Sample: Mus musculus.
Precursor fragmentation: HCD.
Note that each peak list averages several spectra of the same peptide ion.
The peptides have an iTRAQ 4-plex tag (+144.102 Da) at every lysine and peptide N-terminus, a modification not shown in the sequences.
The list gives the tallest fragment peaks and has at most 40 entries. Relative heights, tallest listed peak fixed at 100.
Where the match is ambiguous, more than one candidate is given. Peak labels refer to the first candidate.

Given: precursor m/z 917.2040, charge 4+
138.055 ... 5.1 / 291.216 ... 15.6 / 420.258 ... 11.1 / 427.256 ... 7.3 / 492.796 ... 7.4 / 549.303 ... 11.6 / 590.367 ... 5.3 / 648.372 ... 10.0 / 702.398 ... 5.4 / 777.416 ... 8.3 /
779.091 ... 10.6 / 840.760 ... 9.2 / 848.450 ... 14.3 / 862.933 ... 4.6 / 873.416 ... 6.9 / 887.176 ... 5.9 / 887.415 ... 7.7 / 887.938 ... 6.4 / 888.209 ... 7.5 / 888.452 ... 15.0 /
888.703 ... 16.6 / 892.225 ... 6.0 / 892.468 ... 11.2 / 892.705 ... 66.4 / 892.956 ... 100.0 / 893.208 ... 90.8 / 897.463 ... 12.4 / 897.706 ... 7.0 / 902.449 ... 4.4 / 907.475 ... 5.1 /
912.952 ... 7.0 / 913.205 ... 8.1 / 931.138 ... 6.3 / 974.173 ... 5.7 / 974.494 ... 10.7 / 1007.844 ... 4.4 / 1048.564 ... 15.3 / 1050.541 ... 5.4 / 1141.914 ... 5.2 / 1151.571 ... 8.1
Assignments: 291.216 [y1 +K], 420.258 [y2 +E], 549.303 [y3 +E], 648.372 [y4 +V], 777.416 [y5 +E], 848.450 [y6 +A], 1048.564 [y8 +SL], 702.398 [y16 3+], 779.091 [y18 3+ +TE], 873.416 [b21 3+], 427.256 [b3-H3PO4], 892.705 [prec-H3PO4 4+], 912.952 [prec-NH3 4+], 892.956 [prec-H3PO4 4+ isotope], 893.208 [prec-H3PO4 4+ 2nd isotope], 913.205 [prec-NH3 4+ isotope]
Plausible peptides:
* RGS(ph)GDTSISMDTEASIREIKDSLAEVEEK	35%
* RGSGDTS(ph)ISMDTEASIREIKDSLAEVEEK	15%
* RGSGDTSIS(ph)MDTEASIREIKDSLAEVEEK	10%
* RGSGDTSISMDTEAS(ph)IREIKDSLAEVEEK	10%